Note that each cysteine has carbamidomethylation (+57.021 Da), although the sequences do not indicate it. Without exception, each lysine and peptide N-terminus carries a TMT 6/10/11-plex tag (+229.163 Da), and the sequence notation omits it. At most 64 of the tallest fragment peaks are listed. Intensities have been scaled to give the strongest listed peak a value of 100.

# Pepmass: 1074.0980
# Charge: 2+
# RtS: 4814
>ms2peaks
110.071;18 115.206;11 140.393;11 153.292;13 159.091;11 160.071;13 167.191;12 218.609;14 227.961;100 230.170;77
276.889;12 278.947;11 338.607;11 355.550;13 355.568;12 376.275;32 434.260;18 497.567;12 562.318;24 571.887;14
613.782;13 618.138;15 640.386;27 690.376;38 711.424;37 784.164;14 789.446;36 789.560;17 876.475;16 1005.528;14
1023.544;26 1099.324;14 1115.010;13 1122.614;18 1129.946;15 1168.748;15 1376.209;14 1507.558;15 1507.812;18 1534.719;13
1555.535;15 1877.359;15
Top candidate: GFQQVSFVNSIATYK 99%
Mods: only the fixed ones
Elemental formula: C94[13C]8H157N21[15N]2O27
Precursor error: -0.6 ppm
Share of listed intensity explained: 45%
Protein match: DNA topoisomerase 2 (Top2, P15348)
Taxon: Drosophila melanogaster
Measured neutral mass: 2146.181 Da
Order not shown by the fragments: G1-F2, N9-I11, T13-Y14
Fragment assignments:
230.17	whole tag
376.28	y1
434.26	b2
562.32	b3
640.39	y3
690.38	b4
711.42	y4
789.45	b5
876.48	b6
1005.53	b7-H2O
1023.54	b7
1122.61	b8
1507.81	b12

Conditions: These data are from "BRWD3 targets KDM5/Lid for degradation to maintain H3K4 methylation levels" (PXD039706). The sample under study is from Drosophila melanogaster. Recorded for this sample: material: embryos; time: 18-24 h after egg laying; extract: anti-HA immunoprecipitation; mixed conditions: BRWD3-HA IP and Oregon-R control IP, 3 replicates each. Proteolysis: trypsin. Which instrument and fragmentation? Orbitrap Fusion and HCD.